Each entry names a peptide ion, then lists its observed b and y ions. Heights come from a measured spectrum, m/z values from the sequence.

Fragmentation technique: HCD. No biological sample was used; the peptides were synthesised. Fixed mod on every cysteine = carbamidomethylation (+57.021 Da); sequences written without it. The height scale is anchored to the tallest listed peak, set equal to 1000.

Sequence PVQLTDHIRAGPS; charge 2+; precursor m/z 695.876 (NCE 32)
peak 197.128 I=426 <b2>
peak 203.103 I=232 <y2>
peak 260.124 I=46 <y3>
peak 325.187 I=1000 <b3>
peak 331.161 I=98 <y4>
peak 369.206 I=46 <y7^2+>
peak 438.271 I=220 <b4>
peak 487.262 I=292 <y5>
peak 530.799 I=84 <b9^2+>
peak 533.786 I=87 <y10^2+>
peak 594.828 I=114 <b11^2+>
peak 597.815 I=350 <y11^2+>
peak 600.346 I=228 <y6>
peak 647.349 I=323 <y12^2+>
peak 654.346 I=89 <b6>
peak 737.405 I=582 <y7>
peak 791.405 I=132 <b7>
peak 852.432 I=422 <y8>
peak 904.489 I=49 <b8>
peak 953.480 I=956 <y9>
peak 1066.564 I=624 <y10>
peak 1194.623 I=392 <y11>
peak 1293.691 I=40 <y12>

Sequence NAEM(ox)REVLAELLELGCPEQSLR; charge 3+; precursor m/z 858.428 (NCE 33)
peak 175.119 I=155 <y1>
peak 365.198 I=64 <y6^2+>
peak 375.235 I=71 <y3>
peak 423.692 I=36 <b7^2+>
peak 445.213 I=49 <y7^2+>
peak 480.234 I=112 <b8^2+>
peak 503.294 I=82 <y4>
peak 515.753 I=184 <b9^2+>
peak 530.266 I=34 <y9^2+>
peak 580.274 I=583 <b10^2+>
peak 636.816 I=279 <b11^2+>
peak 693.358 I=121 <b12^2+>
peak 729.389 I=541 <y6>
peak 757.880 I=49 <b13^2+>
peak 846.377 I=166 <b7>
peak 889.420 I=284 <y7>
peak 946.441 I=1000 <y8>
peak 959.461 I=180 <b8>
peak 1030.499 I=178 <b9>
peak 1059.525 I=298 <y9>
peak 1159.541 I=325 <b10>
peak 1188.568 I=228 <y10>
peak 1272.625 I=164 <b11>
peak 1301.652 I=97 <y11>
peak 1385.709 I=60 <b12>
peak 1514.752 I=67 <b13>

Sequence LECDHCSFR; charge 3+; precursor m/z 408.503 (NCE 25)
peak 175.119 I=34 <y1>
peak 243.134 I=111 <b2>
peak 285.129 I=11 <y4^2+>
peak 322.187 I=21 <y2>
peak 328.129 I=17 <b5^2+>
peak 353.658 I=175 <y5^2+>
peak 403.165 I=5 <b3>
peak 409.219 I=85 <y3>
peak 411.172 I=73 <y6^2+>
peak 491.187 I=1000 <y7^2+>
peak 555.708 I=900 <y8^2+>
peak 569.250 I=168 <y4>
peak 706.309 I=72 <y5>
peak 821.336 I=53 <y6>

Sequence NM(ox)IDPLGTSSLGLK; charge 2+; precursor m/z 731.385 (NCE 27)
peak 147.113 I=27 <y1>
peak 262.086 I=886 <b2>
peak 317.218 I=50 <y3>
peak 375.170 I=188 <b3>
peak 430.302 I=18 <y4>
peak 486.790 I=81 <y10^2+>
peak 490.197 I=297 <b4>
peak 517.334 I=29 <y5>
peak 544.303 I=12 <y11^2+>
peak 587.249 I=9 <b5>
peak 604.366 I=51 <y6>
peak 674.363 I=28 <y13^2+>
peak 700.333 I=34 <b6>
peak 705.414 I=48 <y7>
peak 757.355 I=9 <b7>
peak 762.436 I=228 <y8>
peak 858.403 I=10 <b8>
peak 875.520 I=46 <y9>
peak 972.572 I=1000 <y10>
peak 1087.599 I=568 <y11>
peak 1200.683 I=412 <y12>
peak 1202.572 I=9 <b12>

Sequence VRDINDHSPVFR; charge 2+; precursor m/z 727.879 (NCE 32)
peak 175.119 I=302 <y1>
peak 256.177 I=102 <b2>
peak 469.228 I=90 <b8^2+>
peak 518.309 I=124 <y4>
peak 567.289 I=72 <b10^2+>
peak 713.358 I=1000 <b6>
peak 742.399 I=784 <y6>
peak 937.449 I=113 <b8>
peak 971.469 I=97 <y8>
peak 1199.580 I=134 <y10>
peak 1280.638 I=125 <b11>

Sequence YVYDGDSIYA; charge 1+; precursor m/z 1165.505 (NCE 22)
peak 263.139 I=50 <b2>
peak 541.229 I=85 <b4>
peak 625.283 I=53 <y6>
peak 713.278 I=281 <b6>
peak 740.310 I=74 <y7>
peak 800.310 I=335 <b7>
peak 903.373 I=274 <y8>
peak 913.394 I=1000 <b8>
peak 1076.457 I=528 <b9>

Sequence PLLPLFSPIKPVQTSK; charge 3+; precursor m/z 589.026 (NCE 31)
peak 147.113 I=26 <y1>
peak 211.144 I=818 <b2>
peak 234.145 I=41 <y2>
peak 324.228 I=184 <b3>
peak 330.190 I=16 <y6^2+>
peak 335.193 I=45 <y3>
peak 394.237 I=16 <y7^2+>
peak 421.281 I=16 <b4>
peak 463.251 I=18 <y4>
peak 499.306 I=58 <y9^2+>
peak 534.365 I=18 <b5>
peak 542.822 I=58 <y10^2+>
peak 562.320 I=7 <y5>
peak 616.356 I=87 <y11^2+>
peak 659.372 I=194 <y6>
peak 672.898 I=66 <y12^2+>
peak 681.433 I=18 <b6>
peak 721.424 I=1000 <y13^2+>
peak 768.465 I=32 <b7>
peak 777.966 I=366 <y14^2+>
peak 787.467 I=55 <y7>
peak 834.508 I=72 <y15^2+>
peak 900.551 I=18 <y8>
peak 997.604 I=139 <y9>
peak 1084.636 I=67 <y10>
peak 1231.704 I=46 <y11>
peak 1344.789 I=8 <y12>
peak 1441.841 I=4 <y13>

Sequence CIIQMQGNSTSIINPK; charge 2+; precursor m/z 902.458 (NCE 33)
peak 147.113 I=80 <y1>
peak 244.166 I=441 <y2>
peak 274.122 I=1000 <b2>
peak 358.208 I=319 <y3>
peak 387.206 I=310 <b3>
peak 471.293 I=161 <y4>
peak 487.269 I=19 <y9^2+>
peak 515.265 I=185 <b4>
peak 584.377 I=51 <y5>
peak 645.330 I=19 <y12^2+>
peak 646.305 I=79 <b5>
peak 671.409 I=97 <y6>
peak 709.359 I=14 <y13^2+>
peak 772.456 I=54 <y7>
peak 774.364 I=24 <b6>
peak 859.488 I=98 <y8>
peak 945.428 I=14 <b8>
peak 973.531 I=58 <y9>
peak 1030.553 I=364 <y10>
peak 1158.611 I=210 <y11>
peak 1289.652 I=268 <y12>
peak 1417.710 I=152 <y13>
peak 1530.794 I=76 <y14>

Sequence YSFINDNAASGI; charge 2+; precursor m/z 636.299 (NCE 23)
peak 132.102 I=602 <y1>
peak 189.123 I=1000 <y2>
peak 276.155 I=938 <y3>
peak 347.193 I=184 <y4>
peak 398.171 I=273 <b3>
peak 511.255 I=199 <b4>
peak 532.273 I=147 <y6>
peak 761.342 I=283 <y8>
peak 925.405 I=433 <b8>
peak 996.442 I=389 <b9>
peak 1140.496 I=256 <b11>